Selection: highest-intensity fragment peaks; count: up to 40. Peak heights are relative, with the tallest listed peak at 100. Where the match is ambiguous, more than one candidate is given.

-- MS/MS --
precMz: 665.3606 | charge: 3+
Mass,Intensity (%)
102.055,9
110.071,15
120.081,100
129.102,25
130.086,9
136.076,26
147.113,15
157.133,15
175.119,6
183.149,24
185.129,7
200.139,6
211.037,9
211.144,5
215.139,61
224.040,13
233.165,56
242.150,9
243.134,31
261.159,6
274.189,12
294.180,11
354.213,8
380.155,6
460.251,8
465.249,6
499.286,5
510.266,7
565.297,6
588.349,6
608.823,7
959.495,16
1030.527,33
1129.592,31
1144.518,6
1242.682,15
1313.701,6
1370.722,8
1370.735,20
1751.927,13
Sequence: IEGGGPIGAIVADANAKGEVR (99%)
Mods: none
Chemical formula: C85H144N26O29
Share of listed intensity explained: 42%
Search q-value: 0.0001
Protein: 33 kDa chaperonin (hslO, P37565)
Position in protein: 66-86
Precursor neutral mass: 1993.060 Da
Order taken from the database: I1-E2, G3-I7, D13-A16, G18-E19
Peak labels:
a2 215.139
y10 1030.527
b2 243.134
y11 1129.592
y14 1370.735
y9 959.495
y12 1242.682
y19 1751.927
y2 274.189
E immonium 102.055
int(IGA) 242.150
y4 460.251
y1 175.119
y13 1313.701
y5 588.349
y11²⁺ 565.297

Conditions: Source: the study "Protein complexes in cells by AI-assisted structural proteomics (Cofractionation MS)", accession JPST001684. The sample was taken from Bacillus subtilis subsp. subtilis str. 168. Conditions of this sample: strain: 168. Enzymatic digestion was performed using trypsin. Acquisition was done on Q Exactive.